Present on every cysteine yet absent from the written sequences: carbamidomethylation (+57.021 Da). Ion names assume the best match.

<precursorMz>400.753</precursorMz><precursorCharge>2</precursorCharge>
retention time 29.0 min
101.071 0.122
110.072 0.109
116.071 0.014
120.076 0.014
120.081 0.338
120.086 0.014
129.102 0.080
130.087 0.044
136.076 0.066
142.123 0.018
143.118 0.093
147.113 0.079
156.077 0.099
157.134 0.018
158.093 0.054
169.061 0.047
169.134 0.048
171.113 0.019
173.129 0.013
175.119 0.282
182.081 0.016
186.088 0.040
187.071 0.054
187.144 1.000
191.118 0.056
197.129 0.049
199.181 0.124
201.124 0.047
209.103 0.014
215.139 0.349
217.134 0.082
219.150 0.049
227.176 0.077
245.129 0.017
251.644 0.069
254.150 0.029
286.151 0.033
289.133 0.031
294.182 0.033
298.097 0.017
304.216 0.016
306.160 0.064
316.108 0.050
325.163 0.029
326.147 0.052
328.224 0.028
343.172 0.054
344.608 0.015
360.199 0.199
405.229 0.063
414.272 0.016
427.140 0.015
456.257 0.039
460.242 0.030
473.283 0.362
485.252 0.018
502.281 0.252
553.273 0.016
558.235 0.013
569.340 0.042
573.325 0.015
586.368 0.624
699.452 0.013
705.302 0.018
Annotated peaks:
175.119 y1 +R
360.199 y3 +GQ
473.283 y4 +L
586.368 y5 +L
699.452 y6 +L
215.139 b2 +TL
328.224 b3 +L
158.093 y1-NH3
286.151 y2-NH3
343.172 y3-NH3
456.257 y4-NH3
569.340 y5-NH3
197.129 b2-H2O
187.144 a2
143.118 internal LG-CO
171.113 internal LG
186.088 internal GQ
199.181 internal LL-CO
227.176 internal LL
101.071 Q immonium
Best candidate: TLLLGQR
Match confidence: secure, 99%
Modifications: none | Formula: C35H65N11O10 | Calculated mass: 799.4916 Da | Bond coverage: 5 of 6 | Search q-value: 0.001 | Protein's organism: Homo sapiens | Neutral mass: 799.491 Da | Termini: one end was not made by the enzyme | Residues the ladder does not order: G5-Q6

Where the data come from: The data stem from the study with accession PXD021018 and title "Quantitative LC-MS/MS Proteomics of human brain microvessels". The origin of the sample is Homo sapiens. Conditions of this sample: material: brain microvessels; extract: tryptic peptides (FASP). The digest was prepared with trypsin. Precursors were fragmented using HCD; instrument: Q Exactive HF.